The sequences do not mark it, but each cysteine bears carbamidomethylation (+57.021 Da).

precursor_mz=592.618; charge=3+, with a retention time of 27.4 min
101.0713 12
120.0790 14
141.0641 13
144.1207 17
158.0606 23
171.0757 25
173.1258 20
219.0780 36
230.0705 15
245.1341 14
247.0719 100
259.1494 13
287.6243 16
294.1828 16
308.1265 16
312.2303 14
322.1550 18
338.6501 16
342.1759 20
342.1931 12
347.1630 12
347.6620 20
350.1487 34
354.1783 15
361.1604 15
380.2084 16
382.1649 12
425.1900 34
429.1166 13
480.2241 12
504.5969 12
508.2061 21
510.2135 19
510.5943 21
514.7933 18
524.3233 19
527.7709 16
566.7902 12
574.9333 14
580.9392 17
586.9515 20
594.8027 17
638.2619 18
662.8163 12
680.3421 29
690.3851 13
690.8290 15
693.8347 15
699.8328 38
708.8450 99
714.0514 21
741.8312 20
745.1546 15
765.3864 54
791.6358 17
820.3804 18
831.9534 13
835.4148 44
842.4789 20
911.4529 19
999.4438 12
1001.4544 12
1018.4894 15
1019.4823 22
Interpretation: DMLGGNGISDEYHVIR
Posterior probability: 0.90
Theoretical neutral mass: 1774.8308 Da
Fragment annotation:
219.08,a_2+
247.07,b_2+
342.18,int LGGN
510.59,y_14+++
524.32,y_4+
594.80,y_10++
680.34,y_12++
699.83,y_13-H2O++
708.85,y_13++
765.39,y_14++
1001.45,y_8-NH3+
1018.49,y_8+

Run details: Species of origin: Homo sapiens. Sample conditions: strain: HepaRG; material: differentiated HepaRG cells; genotype: vector control. The digestion used trypsin. Measured on 6550 iFunnel Q-TOF LC/MS.